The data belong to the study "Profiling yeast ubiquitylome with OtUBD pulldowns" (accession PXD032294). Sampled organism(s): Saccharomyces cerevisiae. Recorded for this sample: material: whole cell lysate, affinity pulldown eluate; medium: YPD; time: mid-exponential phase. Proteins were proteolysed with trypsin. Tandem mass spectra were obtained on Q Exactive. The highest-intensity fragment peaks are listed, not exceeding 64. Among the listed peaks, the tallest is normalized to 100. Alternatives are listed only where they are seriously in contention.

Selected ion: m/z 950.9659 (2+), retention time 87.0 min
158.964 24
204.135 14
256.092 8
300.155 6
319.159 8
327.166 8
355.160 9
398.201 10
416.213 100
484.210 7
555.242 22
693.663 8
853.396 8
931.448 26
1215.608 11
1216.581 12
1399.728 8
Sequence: EGSVEAINAVNNSSLPN(+0.98)GK [fairly high, 90%]
PTMs: deamidation on N17 | Chemical formula: C78H129N23O32 | Explained intensity: 82% | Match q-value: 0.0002 | From protein: UBP3-associated protein BRE5 (BRE5, P53741) | Residues whose order the peaks leave open: E1-E5, A6-I7, N8-V10, N11-L15, G18-K19
Fragment matches:
mz,ion
204.135,y2
319.159,y3
416.213,y4
931.448,y9
1215.608,y12
1399.728,y14
398.201,y4-H2O
256.092,b3-H2O
355.160,b4-H2O
484.210,b5-H2O
555.242,b6-H2O
853.396,b9-H2O
300.155,int. VEA